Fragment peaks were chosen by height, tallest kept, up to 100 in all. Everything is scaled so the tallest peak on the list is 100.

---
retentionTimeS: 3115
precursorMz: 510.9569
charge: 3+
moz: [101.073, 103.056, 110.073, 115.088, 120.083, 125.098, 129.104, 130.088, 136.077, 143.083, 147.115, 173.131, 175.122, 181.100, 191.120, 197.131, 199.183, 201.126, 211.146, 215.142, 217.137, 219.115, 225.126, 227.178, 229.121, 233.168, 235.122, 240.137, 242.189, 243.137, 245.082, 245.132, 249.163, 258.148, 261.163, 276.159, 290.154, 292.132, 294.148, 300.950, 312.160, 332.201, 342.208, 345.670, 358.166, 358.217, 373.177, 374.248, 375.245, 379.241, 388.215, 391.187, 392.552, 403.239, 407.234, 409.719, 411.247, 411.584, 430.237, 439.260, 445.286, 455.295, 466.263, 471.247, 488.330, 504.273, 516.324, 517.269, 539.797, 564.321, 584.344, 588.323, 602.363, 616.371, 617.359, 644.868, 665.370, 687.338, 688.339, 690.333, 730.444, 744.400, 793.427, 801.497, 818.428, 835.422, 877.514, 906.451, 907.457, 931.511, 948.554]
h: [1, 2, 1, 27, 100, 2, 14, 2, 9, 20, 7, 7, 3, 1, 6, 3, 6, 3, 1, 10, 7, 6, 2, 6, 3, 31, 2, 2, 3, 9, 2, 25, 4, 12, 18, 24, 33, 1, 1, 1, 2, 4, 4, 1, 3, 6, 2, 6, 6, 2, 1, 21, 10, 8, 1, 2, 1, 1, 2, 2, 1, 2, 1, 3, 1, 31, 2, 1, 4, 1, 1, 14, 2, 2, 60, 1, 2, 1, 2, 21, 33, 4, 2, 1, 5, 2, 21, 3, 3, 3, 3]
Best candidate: ELIPFIKPGMTER
How sure: 0.99
Mods: none
Chemical formula: C70H115N17O19S
Monoisotopic mass: 1529.8276 Da
Error: +13.9 ppm
Backbone bonds with an ion: 7 of 12
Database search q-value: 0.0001
Precursor neutral mass: 1529.849 Da
Stretches of unproven order: E1-L2, P8-E12
Assigned peaks: 120.08 (imm(F)); 175.12 (y1); 215.14 (a2); 225.13 (b2-H2O); 243.14 (b2); 345.67 (y6^2+); 358.22 (int. IPF); 392.55 (y10^3+); 409.72 (y7^2+); 466.26 (y8^2+); 539.80 (y9^2+); 588.32 (y10^2+); 644.87 (y11^2+); 690.33 (y6); 818.43 (y7); 931.51 (y8)
Likely interfering peptide: AAFLIIDEK, charge 2, m/z 510.30; its peaks: 143.08 (b2); 147.12 (y1); 276.16 (y2); 290.15 (b3); 391.19 (y3); 403.24 (b4); 504.27 (y4); 516.32 (b5); 617.36 (y5); 730.44 (y6); 877.51 (y7); 948.55 (y8)

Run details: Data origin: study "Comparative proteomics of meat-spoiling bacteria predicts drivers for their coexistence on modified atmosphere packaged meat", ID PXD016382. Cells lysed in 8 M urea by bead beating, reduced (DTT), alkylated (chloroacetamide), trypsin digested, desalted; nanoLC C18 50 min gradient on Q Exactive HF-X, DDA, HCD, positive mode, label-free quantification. The digestion used trypsin. Instrument and fragmentation method: Q Exactive HF-X, HCD.